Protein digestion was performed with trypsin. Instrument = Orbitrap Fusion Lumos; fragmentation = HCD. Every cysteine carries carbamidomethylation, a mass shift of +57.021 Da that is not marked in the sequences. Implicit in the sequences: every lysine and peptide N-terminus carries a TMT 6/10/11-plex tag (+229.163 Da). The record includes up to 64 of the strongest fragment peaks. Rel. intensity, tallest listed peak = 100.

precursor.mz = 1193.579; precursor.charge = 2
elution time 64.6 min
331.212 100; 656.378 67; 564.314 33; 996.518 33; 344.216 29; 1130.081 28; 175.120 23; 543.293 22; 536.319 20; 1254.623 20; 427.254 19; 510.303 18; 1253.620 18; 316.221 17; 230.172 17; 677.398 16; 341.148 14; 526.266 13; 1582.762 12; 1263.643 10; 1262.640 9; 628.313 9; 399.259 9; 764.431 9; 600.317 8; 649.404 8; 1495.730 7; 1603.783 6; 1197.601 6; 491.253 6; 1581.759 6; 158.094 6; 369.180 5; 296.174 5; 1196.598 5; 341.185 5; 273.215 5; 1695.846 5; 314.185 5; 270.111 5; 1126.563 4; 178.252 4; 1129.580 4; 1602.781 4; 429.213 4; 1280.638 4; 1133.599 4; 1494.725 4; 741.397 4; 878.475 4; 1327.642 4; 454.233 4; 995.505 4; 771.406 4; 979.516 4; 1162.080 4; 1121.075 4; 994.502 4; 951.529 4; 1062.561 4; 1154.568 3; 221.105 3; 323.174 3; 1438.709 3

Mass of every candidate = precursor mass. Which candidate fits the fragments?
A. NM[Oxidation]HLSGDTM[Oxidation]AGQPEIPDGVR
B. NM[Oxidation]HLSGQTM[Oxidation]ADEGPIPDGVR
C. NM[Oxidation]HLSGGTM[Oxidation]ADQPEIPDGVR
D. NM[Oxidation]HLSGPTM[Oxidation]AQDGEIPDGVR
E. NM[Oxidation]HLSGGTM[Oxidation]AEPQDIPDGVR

Chosen: E (NM[Oxidation]HLSGGTM[Oxidation]AEPQDIPDGVR). The counts of b and y ions that match are 8 for A, 8 for B, 9 for C, 8 for D and 11 for E.

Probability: 0.99
Identified fragments:
* 331.212 = y3
* 656.378 = y6
* 564.314 = b3-CH4SO
* 996.518 = y9
* 344.216 = b1
* 175.120 = y1
* 543.293 = y5
* 427.254 = b2-CH4SO
* 316.221 = a1
* 230.172 = intact tag
* 677.398 = b4-CH4SO
* 341.148 = internal PQD
* 526.266 = y5-NH3
* 628.313 = b3
* 764.431 = b5-CH4SO
* 600.317 = a3
* 1495.730 = y15-CH4SO isotope
* 1197.601 = b10-CH4SO
* 491.253 = b2
* 1581.759 = y16-CH4SO
* 158.094 = y1-NH3
* 369.180 = internal PDGV
* 1196.598 = y11
* 314.185 = y3-NH3
* 270.111 = internal PDG
* 1126.563 = b9-CH4SO
* 429.213 = y4-NH3
* 1494.725 = y15-CH4SO
* 741.397 = b4
* 878.475 = b7-CH4SO
* 454.233 = internal PQDI
* 771.406 = y7